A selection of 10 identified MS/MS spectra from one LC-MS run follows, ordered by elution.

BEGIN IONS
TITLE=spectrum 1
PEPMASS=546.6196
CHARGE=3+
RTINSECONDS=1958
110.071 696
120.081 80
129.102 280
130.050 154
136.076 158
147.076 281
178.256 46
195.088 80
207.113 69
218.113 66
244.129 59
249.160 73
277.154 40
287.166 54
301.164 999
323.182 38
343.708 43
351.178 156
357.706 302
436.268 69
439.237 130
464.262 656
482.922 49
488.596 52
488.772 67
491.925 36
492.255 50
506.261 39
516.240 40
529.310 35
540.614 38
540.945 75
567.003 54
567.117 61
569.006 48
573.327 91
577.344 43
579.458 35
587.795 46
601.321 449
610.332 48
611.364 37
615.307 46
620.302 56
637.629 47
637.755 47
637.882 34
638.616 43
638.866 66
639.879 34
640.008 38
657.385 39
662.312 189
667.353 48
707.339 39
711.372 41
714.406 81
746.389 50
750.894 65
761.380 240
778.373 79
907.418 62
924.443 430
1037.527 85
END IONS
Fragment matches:
  147.08 y1 +Q
  218.11 y2 +A
  662.31 y6
  761.38 y7 +V
  924.44 y8 +Y
  1037.53 y9 +I
  587.80 y10++ +H
  750.89 y14++
  195.09 b2 +HG
  351.18 b4 +GV
  464.26 b5 +I
  601.32 b6 +H
  301.16 b6++
  714.41 b7 +I
  357.71 b7++
  439.24 b8++ +Y
  488.77 b9++ +V
  610.33 b11++ +DK
  667.35 b12++ +N
  746.39 b14++ +SA
  130.05 y1-NH3
  907.42 y8-NH3
  323.18 a4
  436.27 a5
  573.33 a6
  540.61 precursor-H2O+++
  540.95 precursor-NH3+++
  244.13 DK internal
  249.16 IY-CO internal
  277.15 IY internal
  506.26 YVDK internal
  110.07 immonium H
  136.08 immonium Y
Peptide matches:
  HGGVIHIYVDKNSAQ | 0.99

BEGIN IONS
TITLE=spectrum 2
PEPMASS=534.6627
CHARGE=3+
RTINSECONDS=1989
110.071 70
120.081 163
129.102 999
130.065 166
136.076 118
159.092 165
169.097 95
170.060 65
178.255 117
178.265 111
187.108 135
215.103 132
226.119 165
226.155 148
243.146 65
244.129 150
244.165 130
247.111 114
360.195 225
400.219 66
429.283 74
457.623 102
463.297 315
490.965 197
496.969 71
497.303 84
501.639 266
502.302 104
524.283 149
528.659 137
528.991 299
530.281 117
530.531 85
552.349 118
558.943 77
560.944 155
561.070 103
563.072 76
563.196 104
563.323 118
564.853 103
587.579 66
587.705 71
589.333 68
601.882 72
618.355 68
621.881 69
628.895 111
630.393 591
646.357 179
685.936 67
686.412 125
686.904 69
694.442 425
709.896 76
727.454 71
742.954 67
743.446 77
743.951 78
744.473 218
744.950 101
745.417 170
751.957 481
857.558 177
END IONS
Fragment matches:
  744.47 y6
  857.56 y7 +L
  429.28 y7++
  552.35 y9++ +FV
  601.88 y10++ +V
  630.39 y11++ +G
  694.44 y12++ +K
  463.30 y12+++
  751.96 y13++ +D
  501.64 y13+++
  215.10 b2 +VD
  400.22 b4 +KG
  646.36 b6 +VF
  745.42 b7 +V
  727.45 y6-NH3
  621.88 y11-NH3++
  685.94 y12-NH3++
  742.95 y13-H2O++
  743.45 y13-NH3++
  187.11 a2
  528.66 precursor-H2O+++
  528.99 precursor-NH3+++
  120.08 immonium F
  743.95 y13-NH3++ 13C
Peptide matches:
  VDKGVFVLNKKNKL | 0.99

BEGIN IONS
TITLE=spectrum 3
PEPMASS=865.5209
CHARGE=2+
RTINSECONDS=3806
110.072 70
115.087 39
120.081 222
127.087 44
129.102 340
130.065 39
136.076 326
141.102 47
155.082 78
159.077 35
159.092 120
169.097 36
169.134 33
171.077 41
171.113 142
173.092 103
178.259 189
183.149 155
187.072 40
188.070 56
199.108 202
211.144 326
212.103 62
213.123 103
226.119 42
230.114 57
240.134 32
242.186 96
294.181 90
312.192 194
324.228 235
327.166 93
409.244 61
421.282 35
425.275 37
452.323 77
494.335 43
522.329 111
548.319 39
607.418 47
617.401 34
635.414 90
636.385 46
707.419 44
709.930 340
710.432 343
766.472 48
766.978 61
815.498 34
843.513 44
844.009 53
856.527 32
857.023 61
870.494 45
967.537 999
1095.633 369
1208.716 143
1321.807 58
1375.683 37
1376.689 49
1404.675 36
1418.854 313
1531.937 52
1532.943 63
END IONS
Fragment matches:
  213.12 y2 +PP
  636.39 y6
  707.42 y7 +A
  967.54 y9 +PY
  1095.63 y10 +K
  548.32 y10++
  1208.72 y11 +I
  1321.81 y12 +L
  1418.85 y13 +P
  709.93 y13++
  1531.94 y14 +L
  766.47 y14++
  199.11 b2 +TP
  312.19 b3 +L
  409.24 b4 +P
  522.33 b5 +L
  635.41 b6 +I
  294.18 b3-H2O
  617.40 b6-H2O
  171.11 a2
  494.34 a5
  607.42 a6
  127.09 GP-CO internal
  155.08 GP internal
  183.15 PL-CO internal
  211.14 PL internal
  226.12 AGP internal
  242.19 IK internal
  324.23 LPL internal
  421.28 PLPL internal
  452.32 PLIK internal
  136.08 immonium Y
  710.43 y13++ 13C
  766.98 y14++ 13C
  1532.94 y14 13C
Peptide matches:
  TPLPLIKPYAGPRLPP | 0.99

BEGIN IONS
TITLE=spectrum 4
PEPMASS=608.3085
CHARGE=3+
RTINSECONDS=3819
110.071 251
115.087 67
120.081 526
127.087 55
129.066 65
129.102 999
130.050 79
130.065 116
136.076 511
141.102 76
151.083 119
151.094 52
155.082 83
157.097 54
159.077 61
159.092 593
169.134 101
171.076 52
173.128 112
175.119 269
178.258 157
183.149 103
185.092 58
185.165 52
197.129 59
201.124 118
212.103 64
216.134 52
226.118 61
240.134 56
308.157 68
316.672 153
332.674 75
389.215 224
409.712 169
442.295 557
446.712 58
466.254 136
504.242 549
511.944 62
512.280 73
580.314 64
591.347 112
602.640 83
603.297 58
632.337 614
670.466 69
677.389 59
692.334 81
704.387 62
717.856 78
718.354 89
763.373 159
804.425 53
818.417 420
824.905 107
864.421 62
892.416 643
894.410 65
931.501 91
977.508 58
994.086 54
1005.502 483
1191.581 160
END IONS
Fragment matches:
  175.12 y1 +R
  389.22 y3 +VD
  504.24 y4 +D
  632.34 y5 +K
  316.67 y5++
  818.42 y6 +W
  409.71 y6++
  931.50 y7 +L
  466.25 y7++
  511.94 y12+++
  692.33 b6
  763.37 b7 +A
  892.42 b8 +E
  446.71 b8++
  1005.50 b9 +L
  1191.58 b10 +W
  717.86 b12++ +KD
  824.91 b14++ +VD
  308.16 y5-NH3++
  864.42 a8
  977.51 a9
  120.08 immonium F
  159.09 immonium W
  512.28 y12+++ 13C
  718.35 b12++ 13C
Peptide matches:
  SSDRFVAELWKDVDR | 0.99

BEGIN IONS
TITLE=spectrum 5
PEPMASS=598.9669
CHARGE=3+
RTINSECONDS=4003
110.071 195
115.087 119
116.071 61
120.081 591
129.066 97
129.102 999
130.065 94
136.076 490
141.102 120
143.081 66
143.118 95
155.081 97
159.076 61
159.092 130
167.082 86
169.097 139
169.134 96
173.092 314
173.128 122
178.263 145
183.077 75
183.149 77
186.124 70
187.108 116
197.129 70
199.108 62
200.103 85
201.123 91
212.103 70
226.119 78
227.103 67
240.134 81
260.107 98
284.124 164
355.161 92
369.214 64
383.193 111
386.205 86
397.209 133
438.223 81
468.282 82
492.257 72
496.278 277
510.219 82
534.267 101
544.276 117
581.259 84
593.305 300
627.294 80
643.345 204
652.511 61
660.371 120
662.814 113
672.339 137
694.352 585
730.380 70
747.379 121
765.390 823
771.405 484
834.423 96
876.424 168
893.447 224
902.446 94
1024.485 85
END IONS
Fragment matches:
  173.09 y2 +PG
  492.26 y4 +RY
  593.31 y5 +T
  694.35 y6 +T
  765.39 y7 +A
  893.45 y8 +Q
  1024.49 y9 +M
  197.13 b2 +VP
  383.19 b4 +AD
  496.28 b5 +I
  643.35 b6 +F
  771.41 b7 +Q
  902.45 b8 +M
  730.38 b13++
  155.08 y2-H2O
  747.38 y7-H2O
  876.42 y8-NH3
  438.22 y8-H2O++
  169.13 a2
  468.28 a5
  141.10 PA-CO internal
  169.10 PA internal
  200.10 QA internal
  260.11 QM internal
  284.12 PAD internal
  397.21 PADI internal
  544.28 PADIF internal
  672.34 PADIFQ internal
  120.08 immonium F
  136.08 immonium Y
Peptide matches:
  VPADIFQMQATTRYPG | 0.99

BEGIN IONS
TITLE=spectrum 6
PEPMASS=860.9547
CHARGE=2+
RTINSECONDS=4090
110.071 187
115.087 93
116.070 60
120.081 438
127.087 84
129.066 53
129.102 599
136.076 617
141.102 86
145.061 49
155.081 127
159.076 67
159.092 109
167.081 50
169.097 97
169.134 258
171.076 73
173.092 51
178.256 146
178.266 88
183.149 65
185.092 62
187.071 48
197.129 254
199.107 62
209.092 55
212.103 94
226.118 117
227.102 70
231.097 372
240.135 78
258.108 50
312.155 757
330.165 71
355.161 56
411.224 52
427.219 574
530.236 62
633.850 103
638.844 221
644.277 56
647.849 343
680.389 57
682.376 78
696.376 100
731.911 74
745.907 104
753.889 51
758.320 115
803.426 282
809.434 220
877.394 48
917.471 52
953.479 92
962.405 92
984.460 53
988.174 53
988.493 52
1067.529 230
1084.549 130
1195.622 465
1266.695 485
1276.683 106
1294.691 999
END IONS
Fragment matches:
  116.07 y1 +P
  231.10 y2 +D
  330.17 y3 +V
  427.22 y4 +P
  680.39 b5
  809.43 b6 +E
  953.48 b8 +GS
  1067.53 b9 +N
  1195.62 b10 +K
  1294.69 b11 +V
  647.85 b11++
  696.38 b12++ +P
  745.91 b13++ +V
  803.43 b14++ +D
  312.16 y3-H2O
  1276.68 b11-H2O
  638.84 b11-H2O++
  197.13 a2
  1266.70 a11
  145.06 GS internal
  159.08 EG-CO internal
  187.07 EG internal
  411.22 VPVD internal
  159.09 immonium W
Peptide matches:
  [-17.0265]-QIWRIEGSNKVPVDP | 0.99

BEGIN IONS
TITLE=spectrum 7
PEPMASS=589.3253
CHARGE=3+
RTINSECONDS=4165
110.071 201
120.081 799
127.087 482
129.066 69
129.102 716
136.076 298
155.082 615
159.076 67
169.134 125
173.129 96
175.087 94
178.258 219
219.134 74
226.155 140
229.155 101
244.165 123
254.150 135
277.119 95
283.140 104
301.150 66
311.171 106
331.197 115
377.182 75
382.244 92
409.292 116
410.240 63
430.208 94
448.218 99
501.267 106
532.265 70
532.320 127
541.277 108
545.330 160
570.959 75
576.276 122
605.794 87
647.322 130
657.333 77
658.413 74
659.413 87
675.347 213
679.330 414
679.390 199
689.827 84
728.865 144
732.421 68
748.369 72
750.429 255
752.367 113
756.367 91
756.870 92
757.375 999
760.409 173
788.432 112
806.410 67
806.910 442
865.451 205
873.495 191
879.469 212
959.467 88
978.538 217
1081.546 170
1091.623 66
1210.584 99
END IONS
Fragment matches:
  219.13 y2 +IS
  501.27 y5 +PGQ
  752.37 y7 +NH
  865.45 y8 +L
  978.54 y9 +I
  1091.62 y10 +I
  129.07 b2 +AG
  377.18 b4 +FT
  448.22 b5 +A
  576.28 b6 +Q
  675.35 b7 +V
  788.43 b8 +I
  430.21 b5-H2O
  657.33 b7-H2O
  283.14 PGQ internal
  301.15 TAQ internal
  110.07 immonium H
  120.08 immonium F
Peptide matches:
  AGFTAQVIILNHPGQIS | 0.99

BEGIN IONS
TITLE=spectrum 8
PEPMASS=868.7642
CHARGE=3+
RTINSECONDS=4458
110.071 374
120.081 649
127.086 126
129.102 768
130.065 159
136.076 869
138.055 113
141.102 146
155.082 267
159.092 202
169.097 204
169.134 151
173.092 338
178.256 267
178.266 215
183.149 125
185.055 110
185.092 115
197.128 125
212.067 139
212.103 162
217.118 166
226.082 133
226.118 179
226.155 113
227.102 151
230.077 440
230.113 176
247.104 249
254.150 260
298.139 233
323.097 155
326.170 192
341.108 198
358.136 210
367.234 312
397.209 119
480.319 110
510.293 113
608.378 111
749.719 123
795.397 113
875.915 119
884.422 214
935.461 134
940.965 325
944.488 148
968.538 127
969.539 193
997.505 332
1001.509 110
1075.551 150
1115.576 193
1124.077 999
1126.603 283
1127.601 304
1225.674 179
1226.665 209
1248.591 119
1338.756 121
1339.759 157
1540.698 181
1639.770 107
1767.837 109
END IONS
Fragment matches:
  1248.59 y11
  1540.70 y13 +YE
  1639.77 y14 +V
  1767.84 y15 +Q
  884.42 y15++
  940.97 y16++ +I
  997.51 y17++ +L
  1075.55 y19++ +GV
  1124.08 y20++ +P
  749.72 y20+++
  230.08 b2 +DN
  358.14 b3 +Q
  875.92 y15-NH3++
  212.07 b2-H2O
  341.11 b3-NH3
  254.15 PGV internal
  367.23 PGVL internal
  480.32 PGVLI internal
  608.38 PGVLIQ internal
  136.08 immonium Y
Peptide matches:
  DNQPGVLIQVYEGERAMTKDNNL | 0.90

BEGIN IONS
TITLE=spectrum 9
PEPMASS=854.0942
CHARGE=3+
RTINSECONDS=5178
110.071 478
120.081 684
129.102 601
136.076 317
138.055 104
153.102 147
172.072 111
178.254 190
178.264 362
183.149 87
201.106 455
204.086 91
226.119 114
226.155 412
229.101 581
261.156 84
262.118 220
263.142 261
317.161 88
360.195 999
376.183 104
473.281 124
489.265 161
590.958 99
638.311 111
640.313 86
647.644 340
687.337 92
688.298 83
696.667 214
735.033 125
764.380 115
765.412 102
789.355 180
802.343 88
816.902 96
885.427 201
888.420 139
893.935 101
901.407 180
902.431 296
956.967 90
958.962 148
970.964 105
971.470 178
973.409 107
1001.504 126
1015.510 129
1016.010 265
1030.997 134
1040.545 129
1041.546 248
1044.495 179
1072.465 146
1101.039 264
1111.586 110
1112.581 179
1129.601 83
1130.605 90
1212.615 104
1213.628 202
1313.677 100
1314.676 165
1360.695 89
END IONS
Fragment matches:
  263.14 y2 +ML
  360.20 y3 +P
  473.28 y4 +L
  1360.70 y11
  172.07 b2 +GN
  973.41 b9
  1072.47 b10 +V
  764.38 b14++
  902.43 b16++ +FE
  970.96 b17++ +H
  1044.50 b18++ +F
  1101.04 b19++ +L
  1015.51 y8-H2O
  688.30 PKSDEM internal
  110.07 immonium H
  120.08 immonium F
  971.47 b17++ 13C
Peptide matches:
  GNPKSDEMNVKVLDFEHFLPML | 0.90
Likely also present: GGFMTTAFQYIIDNK [z=2] - y2 261.16, b3 262.12, y3 376.18, y4 489.27, y6 765.41, y8 1040.55, y9 1111.59, y11 1313.68

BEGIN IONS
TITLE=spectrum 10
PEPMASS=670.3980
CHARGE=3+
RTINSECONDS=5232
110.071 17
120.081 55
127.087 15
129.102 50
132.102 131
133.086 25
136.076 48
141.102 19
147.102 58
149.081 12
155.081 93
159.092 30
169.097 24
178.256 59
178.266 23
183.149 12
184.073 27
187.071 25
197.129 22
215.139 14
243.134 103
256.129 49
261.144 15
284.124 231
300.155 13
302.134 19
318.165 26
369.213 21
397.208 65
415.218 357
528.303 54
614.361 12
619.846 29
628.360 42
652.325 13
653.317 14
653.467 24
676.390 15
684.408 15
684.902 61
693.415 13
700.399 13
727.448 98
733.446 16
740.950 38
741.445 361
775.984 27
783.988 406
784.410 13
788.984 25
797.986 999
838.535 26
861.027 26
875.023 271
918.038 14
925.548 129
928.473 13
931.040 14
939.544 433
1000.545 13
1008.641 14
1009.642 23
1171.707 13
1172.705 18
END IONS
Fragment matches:
  132.10 y1 +L
  261.14 y2 +E
  318.17 y3 +G
  415.22 y4 +P
  528.30 y5 +L
  1009.64 y9
  215.14 b2 +IT
  700.40 b6
  1000.55 b9 +QTA
  628.36 b11++ +VR
  684.90 b12++ +L
  741.45 b13++ +L
  797.99 b14++ +L
  875.02 b16++ +PG
  939.54 b17++ +E
  243.13 y2-H2O
  300.16 y3-H2O
  397.21 y4-H2O
  197.13 b2-H2O
  619.85 b11-NH3++
  676.39 b12-NH3++
  788.98 b14-H2O++
  127.09 PG-CO internal
  155.08 PG internal
  187.07 GE internal
  284.12 PGE internal
Peptide matches:
  ITSREIQTAVRLLLPGEL | 0.99

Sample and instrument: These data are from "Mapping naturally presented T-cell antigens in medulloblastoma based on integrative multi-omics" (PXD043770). organism=Homo sapiens. Measurement was carried out with no protease digestion. Run on Orbitrap Fusion Lumos, fragmented with HCD.